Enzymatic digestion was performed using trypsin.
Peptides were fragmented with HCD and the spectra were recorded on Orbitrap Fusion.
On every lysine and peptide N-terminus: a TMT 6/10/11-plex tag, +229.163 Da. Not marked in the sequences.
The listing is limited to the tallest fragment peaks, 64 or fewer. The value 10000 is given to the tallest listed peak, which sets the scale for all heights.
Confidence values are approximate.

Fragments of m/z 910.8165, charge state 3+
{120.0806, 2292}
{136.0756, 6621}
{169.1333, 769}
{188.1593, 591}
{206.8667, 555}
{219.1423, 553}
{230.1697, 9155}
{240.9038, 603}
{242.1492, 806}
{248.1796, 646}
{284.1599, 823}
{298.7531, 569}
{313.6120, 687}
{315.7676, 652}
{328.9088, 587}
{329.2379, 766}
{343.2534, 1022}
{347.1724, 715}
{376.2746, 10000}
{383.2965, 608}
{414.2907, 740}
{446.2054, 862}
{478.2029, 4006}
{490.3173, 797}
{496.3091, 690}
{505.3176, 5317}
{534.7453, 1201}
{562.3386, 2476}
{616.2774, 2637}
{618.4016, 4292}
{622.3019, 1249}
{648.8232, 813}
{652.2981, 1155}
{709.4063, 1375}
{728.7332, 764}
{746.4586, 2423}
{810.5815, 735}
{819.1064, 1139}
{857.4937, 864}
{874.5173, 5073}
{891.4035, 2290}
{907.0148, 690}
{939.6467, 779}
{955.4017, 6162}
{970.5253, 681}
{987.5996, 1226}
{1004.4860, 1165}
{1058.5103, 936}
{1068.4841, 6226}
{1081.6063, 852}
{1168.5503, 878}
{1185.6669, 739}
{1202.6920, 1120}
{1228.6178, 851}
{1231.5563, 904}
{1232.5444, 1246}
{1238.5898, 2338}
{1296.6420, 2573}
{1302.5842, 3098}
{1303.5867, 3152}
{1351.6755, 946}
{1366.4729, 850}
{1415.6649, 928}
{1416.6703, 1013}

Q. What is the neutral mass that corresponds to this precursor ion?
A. That works out to 2729.428 Da: (m/z − 1.00728) × 3.

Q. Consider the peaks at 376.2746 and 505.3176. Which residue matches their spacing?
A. A difference of 129.0430 is observed; it matches glutamate (E), residue mass 129.0426.

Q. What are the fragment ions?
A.
376.2746	y1
230.1697	intact tag
136.0756	immonium Y
1068.4841	b7
955.4017	b6
505.3176	y2
874.5173	y5
618.4016	y3
1303.5867	b9 isotope
1302.5842	b9
746.4586	y4
1238.5898	b9-CH4SO
891.4035	b6-CH4SO
622.3019	b3
987.5996	y6
1004.4860	b7-CH4SO
1202.6920	y8
1416.6703	b10 isotope
1351.6755	b10-CH4SO
1415.6649	b10
1231.5563	b8
857.4937	y5-NH3
242.1492	int. IQ
1185.6669	y8-NH3

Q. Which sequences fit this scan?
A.
1. YDNM(+15.99)ADLYAIINTIQQLEK - 0.99

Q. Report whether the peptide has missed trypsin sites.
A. Missed cleavages: none.